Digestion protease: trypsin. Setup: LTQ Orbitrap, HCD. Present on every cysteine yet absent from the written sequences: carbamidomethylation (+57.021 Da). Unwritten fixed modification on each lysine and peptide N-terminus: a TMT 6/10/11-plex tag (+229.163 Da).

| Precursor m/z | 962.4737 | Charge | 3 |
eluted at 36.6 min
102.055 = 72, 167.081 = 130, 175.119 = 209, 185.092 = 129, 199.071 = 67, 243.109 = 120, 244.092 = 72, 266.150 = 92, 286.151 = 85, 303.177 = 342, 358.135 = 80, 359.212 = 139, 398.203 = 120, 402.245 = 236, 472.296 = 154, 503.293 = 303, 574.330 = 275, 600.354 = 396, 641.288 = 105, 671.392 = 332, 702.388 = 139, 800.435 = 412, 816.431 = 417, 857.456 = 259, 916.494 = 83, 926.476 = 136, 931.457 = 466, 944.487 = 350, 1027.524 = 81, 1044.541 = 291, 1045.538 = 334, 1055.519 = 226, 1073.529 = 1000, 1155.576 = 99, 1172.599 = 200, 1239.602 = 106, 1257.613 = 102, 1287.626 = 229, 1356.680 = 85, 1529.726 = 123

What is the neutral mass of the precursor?
The m/z less the proton mass (1.00728), all multiplied by 3, is 2884.399 Da.

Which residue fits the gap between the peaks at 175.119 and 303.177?
The residue matching the gap of 128.058 is glutamine (Q), residue mass 128.059.

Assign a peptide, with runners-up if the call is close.
1. ELQAEGSEPSVNQDQLDNQATVQR, near certain

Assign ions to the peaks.
- 1073.529: b8
- 931.457: y8
- 816.431: y7
- 800.435: b5
- 600.354: b3
- 944.487: b7
- 303.177: y2
- 1045.538: a8
- 671.392: b4
- 503.293: y4
- 1044.541: y9
- 574.330: y5
- 857.456: b6
- 402.245: y3
- 1287.626: y11
- 1055.519: b8-18
- 175.119: y1
- 1172.599: y10
- 472.296: b2
- 359.212: b1
- 702.388: y6
- 926.476: b7-18
- 167.081: internal PS-18
- 185.092: internal PS
- 1529.726: y13
- 398.203: internal PSVN
- 243.109: internal NQ
- 1239.602: b10-18
- 641.288: internal PSVNQD
- 1257.613: b10
- 1155.576: y10-17
- 286.151: y2-17
- 1356.680: b11
- 916.494: a7
- 1027.524: y9-17
- 358.135: internal NQD
- 102.055: imm. E
- 244.092: internal QD

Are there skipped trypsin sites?
No missed sites.

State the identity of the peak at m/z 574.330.
That peak, m/z 574.330, is y5: the last 5 residues (ATVQR), charge 1+.